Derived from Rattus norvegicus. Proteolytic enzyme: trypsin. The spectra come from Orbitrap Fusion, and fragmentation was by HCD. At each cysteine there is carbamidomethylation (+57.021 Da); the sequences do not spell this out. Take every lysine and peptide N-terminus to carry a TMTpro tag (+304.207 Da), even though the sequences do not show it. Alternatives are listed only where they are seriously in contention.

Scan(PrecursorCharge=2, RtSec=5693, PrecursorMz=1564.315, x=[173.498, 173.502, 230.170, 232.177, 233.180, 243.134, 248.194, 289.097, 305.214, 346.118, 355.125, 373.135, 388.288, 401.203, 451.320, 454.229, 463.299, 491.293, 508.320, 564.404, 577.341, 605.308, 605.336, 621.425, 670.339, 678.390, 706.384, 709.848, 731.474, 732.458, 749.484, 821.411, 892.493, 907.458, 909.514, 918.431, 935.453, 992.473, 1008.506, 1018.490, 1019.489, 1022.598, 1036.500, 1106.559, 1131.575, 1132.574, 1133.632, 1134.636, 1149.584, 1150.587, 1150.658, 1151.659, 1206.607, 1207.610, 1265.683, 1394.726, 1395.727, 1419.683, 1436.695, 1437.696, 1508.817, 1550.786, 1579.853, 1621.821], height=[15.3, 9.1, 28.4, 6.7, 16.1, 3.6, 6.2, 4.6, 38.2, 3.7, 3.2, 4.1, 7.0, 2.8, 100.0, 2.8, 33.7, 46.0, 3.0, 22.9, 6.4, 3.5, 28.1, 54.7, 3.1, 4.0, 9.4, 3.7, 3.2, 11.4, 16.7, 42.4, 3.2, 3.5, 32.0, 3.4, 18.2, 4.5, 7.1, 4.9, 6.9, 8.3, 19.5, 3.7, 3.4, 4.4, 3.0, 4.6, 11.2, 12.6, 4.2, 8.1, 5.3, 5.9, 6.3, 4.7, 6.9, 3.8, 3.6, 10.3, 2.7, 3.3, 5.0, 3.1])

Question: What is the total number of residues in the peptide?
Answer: Its length is 22 residues.

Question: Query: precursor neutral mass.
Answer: Result 3126.615 Da; calc: (m/z − 1.00728) × 2.

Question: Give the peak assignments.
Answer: 451.320 y1 +K, 564.404 y2 +L, 621.425 y3 +G, 749.484 y4 +Q, 909.514 y5 +C, 1022.598 y6 +I, 1150.658 y7 +Q, 1265.683 y8 +D, 1394.726 y9 +E, 491.293 b1 +W, 605.336 b2 +N, 706.384 b3 +T, 821.411 b4 +D, 935.453 b5 +N, 1036.500 b6 +T, 1149.584 b7 +L, 1206.607 b8 +G, 1436.695 b10 +TE, 731.474 y4-H2O, 732.458 y4-NH3, 892.493 y5-NH3, 1133.632 y7-NH3, 918.431 b5-NH3, 1018.490 b6-H2O, 1131.575 b7-H2O, 463.299 a1, 577.341 a2, 678.390 a3, 907.458 a5, 1008.506 a6, 243.134 int EI, 289.097 int CQ, 346.118 int CQG, 355.125 int EDQ-H2O, 373.135 int EDQ, 401.203 int LGTE, 305.214 whole tag, 1132.574 b7-H2O iso1, 1150.587 b7 iso1, 1207.610 b8 iso1, 1395.727 y9 iso1

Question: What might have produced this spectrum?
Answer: WNTDNTLGTEIAIEDQICQGLK
Reliability: secure

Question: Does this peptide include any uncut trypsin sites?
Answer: Count: 0.